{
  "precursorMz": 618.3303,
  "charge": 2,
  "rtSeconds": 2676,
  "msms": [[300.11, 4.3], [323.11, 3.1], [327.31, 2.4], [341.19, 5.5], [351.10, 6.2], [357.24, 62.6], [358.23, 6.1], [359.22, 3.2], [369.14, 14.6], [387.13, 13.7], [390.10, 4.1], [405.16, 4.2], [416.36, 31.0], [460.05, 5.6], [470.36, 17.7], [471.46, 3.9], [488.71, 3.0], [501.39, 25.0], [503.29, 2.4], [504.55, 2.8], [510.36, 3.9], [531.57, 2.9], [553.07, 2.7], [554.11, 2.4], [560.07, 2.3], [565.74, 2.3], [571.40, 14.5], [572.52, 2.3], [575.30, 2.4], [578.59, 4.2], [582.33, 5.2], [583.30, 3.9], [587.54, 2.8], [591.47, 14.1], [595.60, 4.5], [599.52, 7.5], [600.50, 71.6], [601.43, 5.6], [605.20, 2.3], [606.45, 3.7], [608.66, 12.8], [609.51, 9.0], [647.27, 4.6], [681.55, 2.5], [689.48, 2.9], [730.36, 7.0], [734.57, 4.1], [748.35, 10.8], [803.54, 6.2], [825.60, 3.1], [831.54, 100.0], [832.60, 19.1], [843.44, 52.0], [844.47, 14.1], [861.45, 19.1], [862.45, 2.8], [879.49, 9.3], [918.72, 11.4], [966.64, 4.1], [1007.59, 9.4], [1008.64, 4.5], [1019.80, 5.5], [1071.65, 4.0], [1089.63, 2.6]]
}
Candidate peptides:
1. ESTSPYTIPIK (confident, 99%)
Elemental formula: C56H90N12O19
Calculated mass: 1234.6445 Da
Backbone bonds with an ion: 7 of 10
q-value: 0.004
Protein match: Simple sugar transport system permease protein (SAMN02745229_00493, A0A1M5T6D0)
Location: 171-181
Species: Butyrivibrio fibrisolvens
Interpreted peaks: {"y7": 831.54, "y3": 357.24, "y7++": 416.36, "y9-H2O++": 501.39, "y7 isotope": 832.60, "b8-H2O": 861.45, "y4": 470.36, "y5": 571.40, "b4-H2O": 387.13, "y8": 918.72, "b7-H2O": 748.35, "b8": 879.49, "y3 isotope": 358.23, "b6-H2O": 647.27, "b3-H2O": 300.11, "b4": 405.16, "y6": 734.57, "b10-H2O": 1071.65, "y4 isotope": 471.46, "y9++": 510.36, "b8-H2O isotope": 862.45, "y5 isotope": 572.52}

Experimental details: Pellets sonicated, supernatant proteins enriched with StrataClean beads; SDS-PAGE lanes cut and in-gel digested (pairwise pellets: S-Trap plus basic pH RP fractionation). C18 nanoLC 100 min gradient, CID on LTQ Orbitrap, Orbitrap Velos Pro or Orbitrap Elite. Digestion protease: trypsin. Fragmentation mode: CID. Low-resolution MS/MS; allow 0.5 m/z on fragment masses.